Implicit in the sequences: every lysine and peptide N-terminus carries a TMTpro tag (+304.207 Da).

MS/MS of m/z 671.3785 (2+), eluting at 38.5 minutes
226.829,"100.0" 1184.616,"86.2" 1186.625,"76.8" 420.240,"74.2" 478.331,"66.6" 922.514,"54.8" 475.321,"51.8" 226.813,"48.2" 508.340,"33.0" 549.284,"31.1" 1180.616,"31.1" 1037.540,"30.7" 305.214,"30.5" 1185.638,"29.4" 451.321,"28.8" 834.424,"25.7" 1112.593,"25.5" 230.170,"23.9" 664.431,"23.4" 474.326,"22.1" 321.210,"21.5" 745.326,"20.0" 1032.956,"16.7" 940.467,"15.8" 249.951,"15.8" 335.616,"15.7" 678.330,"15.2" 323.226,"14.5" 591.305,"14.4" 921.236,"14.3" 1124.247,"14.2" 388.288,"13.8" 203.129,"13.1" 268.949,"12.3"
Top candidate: N[Deamidated]EEGVGK [near certain]
Modified residues: deamidation on N1 | Chemical formula: C45[13C]14H98N10[15N]4O20 | Calculated mass: 1340.7433 Da | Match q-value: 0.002 | Precursor neutral mass: 1340.742 Da | Residues whose order the peaks leave open: G4-V5
Fragment annotation:
226.829,"100.0"[n/a] 1184.616,"86.2"[n/a] 1186.625,"76.8"[n/a] 420.240,"74.2"[b1] 478.331,"66.6"[n/a] 922.514,"54.8"[y6] 475.321,"51.8"[n/a] 226.813,"48.2"[n/a] 508.340,"33.0"[y2] 549.284,"31.1"[b2] 1180.616,"31.1"[n/a] 1037.540,"30.7"[n/a] 305.214,"30.5"[intact tag] 1185.638,"29.4"[n/a] 451.321,"28.8"[y1] 834.424,"25.7"[b5] 1112.593,"25.5"[n/a] 230.170,"23.9"[n/a] 664.431,"23.4"[y4] 474.326,"22.1"[n/a] 321.210,"21.5"[n/a] 745.326,"20.0"[n/a] 1032.956,"16.7"[n/a] 940.467,"15.8"[n/a] 249.951,"15.8"[n/a] 335.616,"15.7"[n/a] 678.330,"15.2"[b3] 323.226,"14.5"[n/a] 591.305,"14.4"[n/a] 921.236,"14.3"[n/a] 1124.247,"14.2"[n/a] 388.288,"13.8"[n/a] 203.129,"13.1"[n/a] 268.949,"12.3"[n/a]

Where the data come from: Digested with trypsin. The experiment used Orbitrap Fusion Lumos as its mass spectrometer.